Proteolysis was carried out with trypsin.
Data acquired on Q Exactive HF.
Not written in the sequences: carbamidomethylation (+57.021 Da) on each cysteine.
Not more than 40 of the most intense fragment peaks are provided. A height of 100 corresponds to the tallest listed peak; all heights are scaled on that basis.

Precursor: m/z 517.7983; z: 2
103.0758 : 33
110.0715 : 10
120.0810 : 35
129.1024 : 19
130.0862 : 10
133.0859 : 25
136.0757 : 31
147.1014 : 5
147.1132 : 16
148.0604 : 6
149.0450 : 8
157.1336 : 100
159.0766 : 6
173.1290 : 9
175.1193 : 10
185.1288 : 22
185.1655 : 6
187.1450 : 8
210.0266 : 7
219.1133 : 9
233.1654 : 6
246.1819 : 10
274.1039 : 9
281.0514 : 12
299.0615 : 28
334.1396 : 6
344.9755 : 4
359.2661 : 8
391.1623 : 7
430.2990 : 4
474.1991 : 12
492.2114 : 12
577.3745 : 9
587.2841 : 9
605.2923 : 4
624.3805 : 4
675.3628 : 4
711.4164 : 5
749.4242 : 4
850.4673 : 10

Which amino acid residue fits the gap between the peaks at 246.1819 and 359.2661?
The separation is 113.0842, consistent with leucine or isoleucine (L/I) at residue mass 113.0841.

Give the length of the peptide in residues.
Its length is 10 residues.

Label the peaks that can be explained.
- 147.1132: y1 +K
- 246.1819: y2 +V
- 359.2661: y3 +L
- 430.2990: y4 +A
- 577.3745: y5 +F
- 749.4242: y7 +GD
- 850.4673: y8 +T
- 185.1288: b2 +AI
- 605.2923: b6
- 129.1024: y1-18
- 130.0862: y1-17
- 587.2841: b6-18
- 157.1336: a2
- 159.0766: internal-TG
- 219.1133: internal-FA
- 274.1039: internal-TGD
- 334.1396: internal-DFA
- 391.1623: internal-GDFA
- 120.0810: Imm-F

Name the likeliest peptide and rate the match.
1. AITGDFALVK - 99%

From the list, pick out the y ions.
y1, y2, y3, y4, y5, y7 and y8.